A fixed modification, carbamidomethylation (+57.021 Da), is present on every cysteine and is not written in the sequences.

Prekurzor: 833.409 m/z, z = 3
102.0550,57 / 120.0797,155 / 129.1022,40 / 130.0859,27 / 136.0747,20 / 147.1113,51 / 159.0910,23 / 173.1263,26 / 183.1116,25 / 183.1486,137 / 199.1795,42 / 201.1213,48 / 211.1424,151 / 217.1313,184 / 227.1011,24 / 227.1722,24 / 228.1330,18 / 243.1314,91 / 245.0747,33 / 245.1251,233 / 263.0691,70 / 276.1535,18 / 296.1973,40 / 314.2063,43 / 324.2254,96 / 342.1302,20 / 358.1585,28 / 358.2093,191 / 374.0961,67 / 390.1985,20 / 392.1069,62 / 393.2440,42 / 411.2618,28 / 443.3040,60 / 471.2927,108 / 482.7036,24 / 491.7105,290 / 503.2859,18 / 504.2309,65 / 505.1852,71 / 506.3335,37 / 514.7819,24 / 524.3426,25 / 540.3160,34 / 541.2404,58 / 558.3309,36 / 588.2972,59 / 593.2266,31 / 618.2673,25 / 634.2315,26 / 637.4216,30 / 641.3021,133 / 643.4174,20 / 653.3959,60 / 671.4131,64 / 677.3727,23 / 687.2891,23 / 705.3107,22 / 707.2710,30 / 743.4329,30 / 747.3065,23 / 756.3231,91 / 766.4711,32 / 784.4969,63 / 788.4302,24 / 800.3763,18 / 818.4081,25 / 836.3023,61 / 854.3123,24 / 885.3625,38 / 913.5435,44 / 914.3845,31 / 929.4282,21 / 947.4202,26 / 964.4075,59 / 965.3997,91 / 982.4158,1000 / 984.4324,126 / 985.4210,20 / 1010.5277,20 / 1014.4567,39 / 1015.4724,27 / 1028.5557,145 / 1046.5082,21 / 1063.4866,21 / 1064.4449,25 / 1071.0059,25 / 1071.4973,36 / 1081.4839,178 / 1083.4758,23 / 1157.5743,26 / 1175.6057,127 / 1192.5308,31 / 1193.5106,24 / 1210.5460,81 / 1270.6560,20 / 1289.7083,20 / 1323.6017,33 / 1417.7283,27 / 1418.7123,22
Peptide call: FPIISILEDM(+15.99)LEVPEDHNNEK
Chance of being right: 95%
Formula: C110H172N26O38S
Share of listed intensity explained: 83%
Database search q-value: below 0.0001
From protein: 17.6 kDa class II heat shock protein (HSP17.6, P29830)
Protein positions: 6-26
Observed mass: 2497.205 Da
Order not shown by the fragments: F1-P2
Annotated peaks:
- 102.0550: E immonium
- 120.0797: F immonium
- 129.1022: y1-H2O
- 130.0859: y1-NH3
- 147.1113: y1
- 173.1263: int. IS-CO
- 183.1116: int. IS-H2O
- 183.1486: int. PI-CO
- 199.1795: int. II-CO
- 201.1213: int. IS
- 211.1424: int. PI
- 217.1313: a2
- 227.1011: int. PE
- 227.1722: int. II
- 243.1314: int. LE
- 245.0747: int. ED
- 245.1251: b2
- 263.0691: int. DM(+15.99)
- 276.1535: y2
- 296.1973: int. IIS-H2O
- 314.2063: int. IIS
- 324.2254: int. PII
- 342.1302: int. PED
- 358.1585: int. LED
- 358.2093: b3
- 374.0961: int. EDM(+15.99)-H2O
- 390.1985: y3
- 392.1069: int. EDM(+15.99)
- 471.2927: b4
- 482.7036: y8-H2O++
- 491.7105: y8++
- 504.2309: y4
- 524.3426: int. PIISI
- 540.3160: b5-H2O
- 541.2404: y9++
- 558.3309: b5
- 593.2266: int. PEDHN
- 637.4216: int. PIISIL
- 641.3021: y5
- 643.4174: a6
- 653.3959: b6-H2O
- 671.4131: b6
- 707.2710: int. PEDHNN
- 756.3231: y6
- 766.4711: b7-H2O
- 784.4969: b7
- 885.3625: y7
- 913.5435: b8
- 914.3845: y15++
- 964.4075: y8-H2O
- 965.3997: y8-NH3
- 982.4158: y8
- 1014.4567: y17++
- 1028.5557: b9
- 1046.5082: b18-NH3++
- 1063.4866: y9-H2O
- 1064.4449: y9-NH3
- 1071.0059: y18++
- 1081.4839: y9
- 1157.5743: b10-H2O
- 1175.6057: b10
- 1192.5308: y10-H2O
- 1193.5106: y10-NH3
- 1210.5460: y10
- 1270.6560: b11-H2O
- 1323.6017: y11
- 1417.7283: b12

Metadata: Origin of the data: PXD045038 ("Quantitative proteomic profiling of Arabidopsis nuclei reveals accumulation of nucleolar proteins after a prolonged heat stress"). Taxon: Arabidopsis thaliana. Digestion protease: trypsin. Instrument: Q Exactive Plus.